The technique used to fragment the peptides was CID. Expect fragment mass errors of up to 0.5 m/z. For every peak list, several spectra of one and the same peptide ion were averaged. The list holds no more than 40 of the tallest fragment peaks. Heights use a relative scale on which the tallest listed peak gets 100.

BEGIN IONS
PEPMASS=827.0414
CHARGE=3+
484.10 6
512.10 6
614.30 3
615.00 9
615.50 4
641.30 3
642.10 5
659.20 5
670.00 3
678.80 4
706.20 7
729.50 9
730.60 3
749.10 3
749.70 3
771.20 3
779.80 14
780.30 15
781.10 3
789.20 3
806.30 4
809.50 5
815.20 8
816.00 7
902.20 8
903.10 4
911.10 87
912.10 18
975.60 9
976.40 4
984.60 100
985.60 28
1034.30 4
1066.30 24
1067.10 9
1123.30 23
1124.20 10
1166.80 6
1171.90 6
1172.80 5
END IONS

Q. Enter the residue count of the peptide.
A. Residues: 21.

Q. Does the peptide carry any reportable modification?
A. Yes. Mods: carbamidomethylation on C18.

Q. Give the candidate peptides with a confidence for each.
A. FSNYFFDTTQGHSQINGC(cam)TVR
Est. probability: 0.99
Alternative assignments: none

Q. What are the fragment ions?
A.
m/z 706.20: y(6)
m/z 1034.30: y(9) +SQI
m/z 615.00: y(11)^2 +GH
m/z 678.80: y(12)^2 +Q
m/z 729.50: y(13)^2 +T
m/z 780.30: y(14)^2 +T
m/z 911.10: y(16)^2 +FD
m/z 984.60: y(17)^2 +F
m/z 1066.30: y(18)^2 +Y
m/z 512.10: b(4)
m/z 659.20: b(5) +F
m/z 806.30: b(6) +F
m/z 1123.30: b(9) +DTT
m/z 975.60: y(17)-H2O^2
m/z 642.10: b(5)-NH3
m/z 789.20: b(6)-NH3
m/z 484.10: a(4)
m/z 1124.20: b(9) 13C

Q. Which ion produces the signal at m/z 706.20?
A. The ion y(6) gives the peak at m/z 706.20; it corresponds to the last 6 residues (NGCTVR), charge 1+.

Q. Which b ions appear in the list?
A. b4, b5, b6 and b9.

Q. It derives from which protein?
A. Tryptophanase (tnaA, P0A853), residues 131 to 151.